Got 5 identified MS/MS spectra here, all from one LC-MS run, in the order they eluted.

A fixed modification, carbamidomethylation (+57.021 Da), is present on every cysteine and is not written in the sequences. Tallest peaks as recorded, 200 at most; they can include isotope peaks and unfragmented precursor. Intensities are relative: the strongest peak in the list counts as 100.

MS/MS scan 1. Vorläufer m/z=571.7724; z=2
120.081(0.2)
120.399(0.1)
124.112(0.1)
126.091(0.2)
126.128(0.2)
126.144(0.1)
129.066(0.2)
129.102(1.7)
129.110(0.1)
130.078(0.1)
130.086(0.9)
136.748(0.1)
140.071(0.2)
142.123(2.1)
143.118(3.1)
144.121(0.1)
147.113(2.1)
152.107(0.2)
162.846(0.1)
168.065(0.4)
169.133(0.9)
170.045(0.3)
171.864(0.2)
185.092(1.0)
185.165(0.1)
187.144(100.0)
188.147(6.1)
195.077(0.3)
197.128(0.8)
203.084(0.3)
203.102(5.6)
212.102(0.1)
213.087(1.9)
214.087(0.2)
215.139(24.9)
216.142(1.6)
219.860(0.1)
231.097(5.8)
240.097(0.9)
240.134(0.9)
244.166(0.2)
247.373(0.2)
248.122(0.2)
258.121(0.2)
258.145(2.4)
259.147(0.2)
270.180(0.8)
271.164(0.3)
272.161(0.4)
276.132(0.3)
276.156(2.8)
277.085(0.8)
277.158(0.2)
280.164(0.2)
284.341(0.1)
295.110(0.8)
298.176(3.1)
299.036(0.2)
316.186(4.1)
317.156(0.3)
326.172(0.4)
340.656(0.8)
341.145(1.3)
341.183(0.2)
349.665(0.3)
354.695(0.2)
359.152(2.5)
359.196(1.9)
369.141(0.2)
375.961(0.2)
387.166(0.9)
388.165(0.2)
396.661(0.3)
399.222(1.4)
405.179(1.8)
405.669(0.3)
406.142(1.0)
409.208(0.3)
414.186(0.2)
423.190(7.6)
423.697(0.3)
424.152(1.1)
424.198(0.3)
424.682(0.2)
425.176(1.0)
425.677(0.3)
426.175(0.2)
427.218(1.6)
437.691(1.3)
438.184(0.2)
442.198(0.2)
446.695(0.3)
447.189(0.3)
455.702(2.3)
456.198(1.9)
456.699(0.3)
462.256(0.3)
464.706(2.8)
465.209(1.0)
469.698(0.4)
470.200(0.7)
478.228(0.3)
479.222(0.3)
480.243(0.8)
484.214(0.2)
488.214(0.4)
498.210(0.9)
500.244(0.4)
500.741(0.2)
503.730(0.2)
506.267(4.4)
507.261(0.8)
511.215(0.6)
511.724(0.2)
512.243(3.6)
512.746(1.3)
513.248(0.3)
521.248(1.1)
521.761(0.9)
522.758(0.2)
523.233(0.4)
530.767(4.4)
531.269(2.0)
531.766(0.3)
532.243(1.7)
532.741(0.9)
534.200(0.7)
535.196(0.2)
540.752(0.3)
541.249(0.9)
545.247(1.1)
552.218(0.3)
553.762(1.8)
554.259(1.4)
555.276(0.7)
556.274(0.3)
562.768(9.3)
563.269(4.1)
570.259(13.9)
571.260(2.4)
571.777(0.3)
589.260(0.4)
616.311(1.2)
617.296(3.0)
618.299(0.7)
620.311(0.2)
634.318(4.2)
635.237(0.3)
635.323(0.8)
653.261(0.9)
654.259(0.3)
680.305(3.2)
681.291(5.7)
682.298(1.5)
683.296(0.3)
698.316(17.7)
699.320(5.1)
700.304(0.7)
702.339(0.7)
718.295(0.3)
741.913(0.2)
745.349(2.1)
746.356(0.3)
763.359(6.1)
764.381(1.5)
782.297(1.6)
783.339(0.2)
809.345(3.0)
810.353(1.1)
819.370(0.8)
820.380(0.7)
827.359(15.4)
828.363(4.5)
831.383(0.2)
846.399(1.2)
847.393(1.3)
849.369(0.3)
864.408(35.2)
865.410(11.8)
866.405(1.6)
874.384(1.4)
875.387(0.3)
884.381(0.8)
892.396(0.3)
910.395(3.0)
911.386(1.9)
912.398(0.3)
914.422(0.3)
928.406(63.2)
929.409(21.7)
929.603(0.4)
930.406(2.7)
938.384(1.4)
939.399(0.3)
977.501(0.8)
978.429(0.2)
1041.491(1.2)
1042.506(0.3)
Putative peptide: TLTEQFM(+15.99)EK (confidence 0.99)
Chemical formula: C49H79N11O18S; Protein: Claudin domain-containing protein 1 (CLDND1, Q9NY35); Precursor neutral mass: 1141.530 Da
What each peak is: 147.113 is y1, 276.156 is y2, 423.190 is y3, 698.316 is y5, 349.665 is y5²⁺, 827.359 is y6, 414.186 is y6²⁺, 928.406 is y7, 464.706 is y7²⁺, 1041.491 is y8, 521.248 is y8²⁺, 215.139 is b2, 316.186 is b3, 129.102 is y1-H2O, 130.086 is y1-NH3, 258.145 is y2-H2O, 405.179 is y3-H2O, 634.318 is y5-CH4SO, 680.305 is y5-H2O, 681.291 is y5-NH3, 340.656 is y5-H2O²⁺, 341.145 is y5-NH3²⁺, 763.359 is y6-CH4SO, 809.345 is y6-H2O, 405.669 is y6-NH3²⁺, 864.408 is y7-CH4SO, 910.395 is y7-H2O, 911.386 is y7-NH3, 455.702 is y7-H2O²⁺, 512.243 is y8-H2O²⁺, 197.128 is b2-H2O, 298.176 is b3-H2O, 427.218 is b4-H2O, 555.276 is b5-H2O, 702.339 is b6-H2O, 978.429 is b8-H2O, 187.144 is a2, 562.768 is prec-H2O²⁺, 203.102 is internal TE-CO, 213.087 is internal TE-H2O, 231.097 is internal TE, 276.132 is internal QF, 277.085 is internal M(+15.99)E, 295.110 is internal FM(+15.99), 359.152 is internal TEQ, 406.142 is internal FM(+15.99)E-H2O, 424.152 is internal FM(+15.99)E, 120.081 is immonium F, 188.147 is a2 13C, 216.142 is b2 13C, 259.147 is y2-H2O 13C, 277.158 is y2 13C, 465.209 is y7²⁺ 13C, 512.746 is y8-H2O²⁺ 13C, 513.248 is y8-H2O²⁺ 13C2, 556.274 is b5-H2O 13C, 563.269 is prec-H2O²⁺ 13C, 635.323 is y5-CH4SO 13C, 682.298 is y5-NH3 13C, 683.296 is y5-NH3 13C2, 699.320 is y5 13C, 810.353 is y6-H2O 13C, 828.363 is y6 13C, 865.410 is y7-CH4SO 13C, 929.409 is y7 13C, 930.406 is y7 13C2

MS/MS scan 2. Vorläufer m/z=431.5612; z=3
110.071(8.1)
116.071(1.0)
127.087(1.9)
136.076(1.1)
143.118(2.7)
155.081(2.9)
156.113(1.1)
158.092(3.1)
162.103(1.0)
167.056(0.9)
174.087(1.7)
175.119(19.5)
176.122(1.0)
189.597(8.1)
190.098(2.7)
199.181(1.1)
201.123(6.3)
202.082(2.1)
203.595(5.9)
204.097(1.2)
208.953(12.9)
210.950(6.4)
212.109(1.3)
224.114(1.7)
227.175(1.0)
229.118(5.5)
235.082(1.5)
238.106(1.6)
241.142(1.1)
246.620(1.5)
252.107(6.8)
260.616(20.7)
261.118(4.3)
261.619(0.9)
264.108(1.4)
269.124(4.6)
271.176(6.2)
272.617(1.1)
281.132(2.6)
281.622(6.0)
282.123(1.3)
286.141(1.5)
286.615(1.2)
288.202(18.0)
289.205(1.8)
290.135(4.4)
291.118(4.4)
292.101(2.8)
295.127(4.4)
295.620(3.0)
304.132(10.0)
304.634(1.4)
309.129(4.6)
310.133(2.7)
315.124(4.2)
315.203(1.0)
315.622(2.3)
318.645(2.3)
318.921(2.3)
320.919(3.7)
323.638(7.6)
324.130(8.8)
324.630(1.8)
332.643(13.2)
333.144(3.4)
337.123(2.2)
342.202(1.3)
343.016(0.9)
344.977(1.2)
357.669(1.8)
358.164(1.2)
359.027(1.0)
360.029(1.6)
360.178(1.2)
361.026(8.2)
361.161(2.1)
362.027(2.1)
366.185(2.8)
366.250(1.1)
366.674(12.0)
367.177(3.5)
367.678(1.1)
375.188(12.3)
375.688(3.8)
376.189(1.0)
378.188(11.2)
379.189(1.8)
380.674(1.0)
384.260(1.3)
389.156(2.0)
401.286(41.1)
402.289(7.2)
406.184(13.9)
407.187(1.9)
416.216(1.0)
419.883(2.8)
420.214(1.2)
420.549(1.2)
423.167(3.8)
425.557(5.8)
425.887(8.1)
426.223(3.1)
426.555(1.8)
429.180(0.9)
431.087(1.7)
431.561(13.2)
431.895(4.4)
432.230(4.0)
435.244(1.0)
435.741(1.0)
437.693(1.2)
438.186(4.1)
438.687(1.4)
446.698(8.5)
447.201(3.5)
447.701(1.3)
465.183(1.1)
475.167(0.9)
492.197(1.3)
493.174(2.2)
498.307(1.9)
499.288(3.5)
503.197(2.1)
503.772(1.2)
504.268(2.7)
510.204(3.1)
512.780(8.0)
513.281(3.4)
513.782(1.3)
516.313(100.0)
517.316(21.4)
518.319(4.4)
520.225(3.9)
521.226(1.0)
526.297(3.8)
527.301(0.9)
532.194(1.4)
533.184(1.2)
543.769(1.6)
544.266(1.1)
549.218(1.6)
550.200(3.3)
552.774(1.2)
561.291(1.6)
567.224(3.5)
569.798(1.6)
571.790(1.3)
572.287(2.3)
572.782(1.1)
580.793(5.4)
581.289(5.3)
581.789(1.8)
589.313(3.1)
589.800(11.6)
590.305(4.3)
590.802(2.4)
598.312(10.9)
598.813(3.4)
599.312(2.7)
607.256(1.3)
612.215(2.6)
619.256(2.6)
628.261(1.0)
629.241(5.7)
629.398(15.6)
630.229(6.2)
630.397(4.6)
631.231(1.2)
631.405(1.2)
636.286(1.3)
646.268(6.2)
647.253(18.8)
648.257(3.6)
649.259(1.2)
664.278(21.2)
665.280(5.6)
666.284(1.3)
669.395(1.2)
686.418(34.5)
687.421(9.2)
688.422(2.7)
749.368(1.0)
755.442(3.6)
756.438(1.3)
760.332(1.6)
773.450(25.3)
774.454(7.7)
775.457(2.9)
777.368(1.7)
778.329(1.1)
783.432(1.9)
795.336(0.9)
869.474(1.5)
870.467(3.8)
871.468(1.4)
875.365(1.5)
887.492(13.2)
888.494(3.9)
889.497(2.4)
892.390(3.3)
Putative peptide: PGNHNSGIDLLR (confidence 0.99)
Chemical formula: C54H89N19O18; Protein: Claudin domain-containing protein 1 (CLDND1, Q9NY35); Precursor neutral mass: 1291.662 Da
What each peak is: 175.119 is y1, 288.202 is y2, 401.286 is y3, 516.313 is y4, 629.398 is y5, 315.203 is y5²⁺, 686.418 is y6, 773.450 is y7, 887.492 is y8, 512.780 is y9²⁺, 569.798 is y10²⁺, 598.312 is y11²⁺, 155.081 is b2, 269.124 is b3, 406.184 is b4, 203.595 is b4²⁺, 520.225 is b5, 260.616 is b5²⁺, 607.256 is b6, 304.132 is b6²⁺, 664.278 is b7, 332.643 is b7²⁺, 777.368 is b8, 892.390 is b9, 446.698 is b9²⁺, 158.092 is y1-NH3, 271.176 is y2-NH3, 384.260 is y3-NH3, 498.307 is y4-H2O, 499.288 is y4-NH3, 669.395 is y6-NH3, 755.442 is y7-H2O, 869.474 is y8-H2O, 870.467 is y8-NH3, 435.244 is y8-H2O²⁺, 435.741 is y8-NH3²⁺, 503.772 is y9-H2O²⁺, 504.268 is y9-NH3²⁺, 561.291 is y10-NH3²⁺, 589.800 is y11-NH3²⁺, 389.156 is b4-NH3, 503.197 is b5-NH3, 295.127 is b6-H2O²⁺, 295.620 is b6-NH3²⁺, 646.268 is b7-H2O, 647.253 is b7-NH3, 323.638 is b7-H2O²⁺, 324.130 is b7-NH3²⁺, 760.332 is b8-NH3, 380.674 is b8-NH3²⁺, 875.365 is b9-NH3, 437.693 is b9-H2O²⁺, 438.186 is b9-NH3²⁺, 127.087 is a2, 378.188 is a4, 636.286 is a7, 749.368 is a8, 425.557 is prec-H2O³⁺, 425.887 is prec-NH3³⁺, 431.561 is prec³⁺, 174.087 is internal NS-CO, 199.181 is internal LL-CO, 201.123 is internal ID-CO, 202.082 is internal NS, 224.114 is internal NH-CO, 227.175 is internal LL, 229.118 is internal ID, 252.107 is internal NH, 286.141 is internal GID, 309.129 is internal GNH, 342.202 is internal IDL, 110.071 is immonium H, 176.122 is y1 13C, 204.097 is b4²⁺ 13C, 261.118 is b5²⁺ 13C, 261.619 is b5²⁺ 13C2, 289.205 is y2 13C, 304.634 is b6²⁺ 13C, 324.630 is b7-NH3²⁺ 13C, 333.144 is b7²⁺ 13C, 379.189 is a4 13C, 402.289 is y3 13C, 407.187 is b4 13C, 426.223 is prec-NH3³⁺ 13C, 426.555 is prec-NH3³⁺ 13C2, 431.895 is prec³⁺ 13C, 432.230 is prec³⁺ 13C2, 438.687 is b9-NH3²⁺ 13C, 447.201 is b9²⁺ 13C, 447.701 is b9²⁺ 13C2, 513.281 is y9²⁺ 13C, 513.782 is y9²⁺ 13C2, 517.316 is y4 13C, 518.319 is y4 13C2, 521.226 is b5 13C, 590.305 is y11-NH3²⁺ 13C, 590.802 is y11-NH3²⁺ 13C2, 598.813 is y11²⁺ 13C, 599.312 is y11²⁺ 13C2, 630.397 is y5 13C, 631.405 is y5 13C2, 648.257 is b7-NH3 13C, 649.259 is b7-NH3 13C2, 665.280 is b7 13C, 666.284 is b7 13C2, 687.421 is y6 13C, 688.422 is y6 13C2, 774.454 is y7 13C, 775.457 is y7 13C2, 871.468 is y8-NH3 13C, 888.494 is y8 13C, 889.497 is y8 13C2

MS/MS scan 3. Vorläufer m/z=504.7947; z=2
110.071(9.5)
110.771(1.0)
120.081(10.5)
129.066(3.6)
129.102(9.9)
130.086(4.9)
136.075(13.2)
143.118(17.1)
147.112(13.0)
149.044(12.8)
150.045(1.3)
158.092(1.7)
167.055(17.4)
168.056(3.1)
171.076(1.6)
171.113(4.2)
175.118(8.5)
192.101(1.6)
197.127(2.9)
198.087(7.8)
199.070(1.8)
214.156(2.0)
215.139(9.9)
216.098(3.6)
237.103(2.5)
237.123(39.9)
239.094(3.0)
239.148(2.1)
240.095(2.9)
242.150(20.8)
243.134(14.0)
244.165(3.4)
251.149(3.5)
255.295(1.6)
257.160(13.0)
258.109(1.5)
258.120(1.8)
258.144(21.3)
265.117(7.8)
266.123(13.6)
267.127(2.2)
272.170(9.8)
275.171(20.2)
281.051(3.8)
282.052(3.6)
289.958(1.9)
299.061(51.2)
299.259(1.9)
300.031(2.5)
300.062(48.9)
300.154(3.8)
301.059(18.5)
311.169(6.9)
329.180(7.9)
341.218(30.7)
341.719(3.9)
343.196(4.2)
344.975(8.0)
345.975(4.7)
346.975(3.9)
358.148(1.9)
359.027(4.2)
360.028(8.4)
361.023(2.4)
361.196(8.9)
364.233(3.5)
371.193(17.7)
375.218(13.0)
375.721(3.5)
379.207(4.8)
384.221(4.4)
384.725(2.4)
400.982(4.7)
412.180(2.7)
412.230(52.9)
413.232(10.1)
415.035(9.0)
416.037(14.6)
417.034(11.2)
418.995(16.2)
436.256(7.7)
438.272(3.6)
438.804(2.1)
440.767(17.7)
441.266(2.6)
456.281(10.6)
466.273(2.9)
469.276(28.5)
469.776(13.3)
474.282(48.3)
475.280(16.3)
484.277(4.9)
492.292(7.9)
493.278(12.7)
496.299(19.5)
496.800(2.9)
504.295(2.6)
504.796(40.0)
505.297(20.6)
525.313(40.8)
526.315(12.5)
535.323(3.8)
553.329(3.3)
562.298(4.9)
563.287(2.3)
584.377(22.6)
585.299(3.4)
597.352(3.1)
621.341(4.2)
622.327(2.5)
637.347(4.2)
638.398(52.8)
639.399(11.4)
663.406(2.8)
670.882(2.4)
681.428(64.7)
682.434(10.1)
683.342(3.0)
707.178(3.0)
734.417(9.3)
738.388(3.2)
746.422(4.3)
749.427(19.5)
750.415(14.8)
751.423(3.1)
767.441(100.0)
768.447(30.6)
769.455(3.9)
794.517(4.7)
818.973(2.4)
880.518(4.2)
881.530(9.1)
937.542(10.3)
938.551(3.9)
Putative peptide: AGIELLHQK (confidence 0.99)
Chemical formula: C45H77N13O13; Protein: Claudin domain-containing protein 1 (CLDND1, Q9NY35); Precursor neutral mass: 1007.575 Da
What each peak is: 147.112 is y1, 275.171 is y2, 412.230 is y3, 525.313 is y4, 638.398 is y5, 767.441 is y6, 384.221 is y6²⁺, 880.518 is y7, 440.767 is y7²⁺, 937.542 is y8, 469.276 is y8²⁺, 129.066 is b2, 242.150 is b3, 371.193 is b4, 484.277 is b5, 734.417 is b7, 129.102 is y1-H2O, 130.086 is y1-NH3, 257.160 is y2-H2O, 258.144 is y2-NH3, 749.427 is y6-H2O, 750.415 is y6-NH3, 375.218 is y6-H2O²⁺, 214.156 is a3, 343.196 is a4, 456.281 is a5, 504.796 is prec²⁺, 143.118 is internal GI-CO, 171.113 is internal GI, 215.139 is internal IE-CO, 243.134 is internal IE, 251.149 is internal LH, 266.123 is internal HQ, 300.154 is internal GIE, 364.233 is internal LLH, 379.207 is internal LHQ, 492.292 is internal LLHQ, 493.278 is internal ELLH, 110.071 is immonium H, 267.127 is internal HQ 13C, 375.721 is y6-H2O²⁺ 13C, 384.725 is y6²⁺ 13C, 413.232 is y3 13C, 441.266 is y7²⁺ 13C, 469.776 is y8²⁺ 13C, 505.297 is prec²⁺ 13C, 526.315 is y4 13C, 639.399 is y5 13C, 751.423 is y6-NH3 13C, 768.447 is y6 13C, 769.455 is y6 13C2, 938.551 is y8 13C

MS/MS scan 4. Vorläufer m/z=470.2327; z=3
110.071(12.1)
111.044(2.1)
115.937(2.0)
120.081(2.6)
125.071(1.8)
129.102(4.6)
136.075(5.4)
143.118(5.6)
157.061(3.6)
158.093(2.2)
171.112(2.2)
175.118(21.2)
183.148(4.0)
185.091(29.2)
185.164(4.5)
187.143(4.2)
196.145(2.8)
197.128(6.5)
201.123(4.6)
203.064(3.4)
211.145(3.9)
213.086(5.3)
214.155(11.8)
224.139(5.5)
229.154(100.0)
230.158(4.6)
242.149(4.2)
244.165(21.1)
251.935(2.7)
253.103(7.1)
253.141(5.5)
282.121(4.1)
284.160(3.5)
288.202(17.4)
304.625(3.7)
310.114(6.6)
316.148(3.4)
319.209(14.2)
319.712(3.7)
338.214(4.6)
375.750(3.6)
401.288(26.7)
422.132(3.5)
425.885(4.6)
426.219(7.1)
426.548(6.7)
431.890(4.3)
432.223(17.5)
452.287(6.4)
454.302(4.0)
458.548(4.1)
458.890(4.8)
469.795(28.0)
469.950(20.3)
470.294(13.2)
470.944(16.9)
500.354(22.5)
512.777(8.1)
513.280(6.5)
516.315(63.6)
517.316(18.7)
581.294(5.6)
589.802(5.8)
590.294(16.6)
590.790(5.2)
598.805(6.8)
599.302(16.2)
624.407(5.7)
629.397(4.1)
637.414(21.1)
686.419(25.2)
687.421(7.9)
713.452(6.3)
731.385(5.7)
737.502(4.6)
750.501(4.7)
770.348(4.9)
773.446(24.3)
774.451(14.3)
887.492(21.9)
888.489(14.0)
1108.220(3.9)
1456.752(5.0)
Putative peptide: DPGN(+0.98)HNSGIDLLR (confidence 0.99)
Chemical formula: C58H93N19O22; Protein: Claudin domain-containing protein 1 (CLDND1, Q9NY35); Precursor neutral mass: 1407.676 Da
What each peak is: 175.118 is y1, 288.202 is y2, 401.288 is y3, 516.315 is y4, 629.397 is y5, 686.419 is y6, 773.446 is y7, 887.492 is y8, 512.777 is y9²⁺, 598.805 is y11²⁺, 431.890 is y12³⁺, 213.086 is b2, 158.093 is y1-NH3, 589.802 is y11-H2O²⁺, 590.294 is y11-NH3²⁺, 185.091 is a2, 143.118 is internal GI-CO, 171.112 is internal GI, 310.114 is internal GN(+0.98)H, 110.071 is immonium H, 513.280 is y9²⁺ 13C, 517.316 is y4 13C, 590.790 is y11-NH3²⁺ 13C, 687.421 is y6 13C, 774.451 is y7 13C, 888.489 is y8 13C

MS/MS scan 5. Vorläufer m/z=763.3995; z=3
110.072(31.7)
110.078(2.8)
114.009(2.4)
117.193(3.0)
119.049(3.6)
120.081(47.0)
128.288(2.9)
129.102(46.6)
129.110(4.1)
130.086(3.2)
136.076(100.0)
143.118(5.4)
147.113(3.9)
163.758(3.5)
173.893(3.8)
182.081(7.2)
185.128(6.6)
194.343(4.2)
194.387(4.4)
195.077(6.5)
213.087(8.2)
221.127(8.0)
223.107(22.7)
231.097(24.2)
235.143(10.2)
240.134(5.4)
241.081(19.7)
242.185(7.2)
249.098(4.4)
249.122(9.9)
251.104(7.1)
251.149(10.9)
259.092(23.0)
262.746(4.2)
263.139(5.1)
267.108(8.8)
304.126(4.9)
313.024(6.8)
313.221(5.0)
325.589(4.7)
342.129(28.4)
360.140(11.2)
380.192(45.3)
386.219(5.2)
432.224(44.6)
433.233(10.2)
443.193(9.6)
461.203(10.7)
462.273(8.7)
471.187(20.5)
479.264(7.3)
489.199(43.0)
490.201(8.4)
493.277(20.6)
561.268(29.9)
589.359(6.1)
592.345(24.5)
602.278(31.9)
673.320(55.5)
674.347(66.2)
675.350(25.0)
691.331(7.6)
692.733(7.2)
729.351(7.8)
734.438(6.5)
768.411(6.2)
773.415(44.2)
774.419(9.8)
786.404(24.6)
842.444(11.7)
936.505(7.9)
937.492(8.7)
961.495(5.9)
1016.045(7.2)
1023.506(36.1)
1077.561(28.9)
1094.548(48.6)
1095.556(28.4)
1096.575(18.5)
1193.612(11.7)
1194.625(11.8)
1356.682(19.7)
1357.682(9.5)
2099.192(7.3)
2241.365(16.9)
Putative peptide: EETFLAIKYVASYVLEHLY (confidence 0.99)
Chemical formula: C110H162N22O31; Protein: Carboxypeptidase B (CPB1, P15086); Precursor neutral mass: 2287.177 Da
What each peak is: 182.081 is y1, 432.224 is y3, 561.268 is y4, 674.347 is y5, 773.415 is y6, 1023.506 is y8, 1094.548 is y9, 1193.612 is y10, 1356.682 is y11, 259.092 is b2, 360.140 is b3, 691.331 is b6, 1194.625 is b10, 241.081 is b2-H2O, 342.129 is b3-H2O, 489.199 is b4-H2O, 602.278 is b5-H2O, 673.320 is b6-H2O, 786.404 is b7-H2O, 1077.561 is b9-H2O, 231.097 is a2, 185.128 is internal LA, 221.127 is internal TF-CO, 223.107 is internal SY-CO, 235.143 is internal YV-CO, 242.185 is internal IK, 249.098 is internal EH-H2O, 249.122 is internal TF, 251.104 is internal SY, 251.149 is internal HL, 263.139 is internal YV, 267.108 is internal EH, 313.221 is internal AIK, 380.192 is internal LEH, 462.273 is internal KYVA, 479.264 is internal VLEH, 493.277 is internal LEHL, 110.072 is immonium H, 120.081 is immonium F, 136.076 is immonium Y, 490.201 is b4-H2O 13C, 675.350 is y5 13C, 774.419 is y6 13C, 1095.556 is y9 13C, 1357.682 is y11 13C

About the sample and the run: Sample organism: Homo sapiens. The fragments were produced by HCD.